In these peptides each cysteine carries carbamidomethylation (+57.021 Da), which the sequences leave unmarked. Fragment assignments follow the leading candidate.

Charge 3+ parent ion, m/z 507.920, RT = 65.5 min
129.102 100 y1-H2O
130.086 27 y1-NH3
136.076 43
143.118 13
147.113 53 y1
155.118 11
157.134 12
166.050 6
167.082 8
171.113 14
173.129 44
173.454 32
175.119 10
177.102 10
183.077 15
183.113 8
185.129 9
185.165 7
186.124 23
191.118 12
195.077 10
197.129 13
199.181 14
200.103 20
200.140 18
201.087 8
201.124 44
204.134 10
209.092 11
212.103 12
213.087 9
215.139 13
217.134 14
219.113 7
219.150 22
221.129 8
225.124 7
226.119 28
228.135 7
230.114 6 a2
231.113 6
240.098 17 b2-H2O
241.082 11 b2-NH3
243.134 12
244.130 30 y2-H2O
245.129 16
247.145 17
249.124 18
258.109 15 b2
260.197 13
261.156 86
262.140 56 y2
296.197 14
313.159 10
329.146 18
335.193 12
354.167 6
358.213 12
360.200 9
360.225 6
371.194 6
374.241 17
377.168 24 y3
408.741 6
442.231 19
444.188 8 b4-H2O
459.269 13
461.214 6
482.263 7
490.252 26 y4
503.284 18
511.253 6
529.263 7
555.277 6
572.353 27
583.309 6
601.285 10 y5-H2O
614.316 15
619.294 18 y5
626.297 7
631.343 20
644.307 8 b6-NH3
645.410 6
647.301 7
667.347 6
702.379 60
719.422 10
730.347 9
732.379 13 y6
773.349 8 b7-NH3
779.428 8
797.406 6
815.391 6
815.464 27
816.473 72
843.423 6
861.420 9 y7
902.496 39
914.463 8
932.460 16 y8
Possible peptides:
#1 QEFGKAELELDDK, probability 99%
Elemental formula: C66H104N16O25
Calculated monoisotopic mass: 1520.7359 Da
Intensity explained: 26%
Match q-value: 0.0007
Protein match: GMP synthase [glutamine-hydrolyzing] (guaA, Q8RDR4)
Measured neutral mass: 1520.738 Da

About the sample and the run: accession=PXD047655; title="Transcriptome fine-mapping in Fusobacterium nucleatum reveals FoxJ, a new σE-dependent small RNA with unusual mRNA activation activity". Sample origin: Fusobacterium nucleatum subsp. nucleatum ATCC 23726. Recorded for this sample: strain: ATCC 23726; material: cells; genome: NZ_CP028109.1. Proteins were subjected to digestion with trypsin. The mass spectrometer used was Orbitrap Fusion, with HCD as the fragmentation method.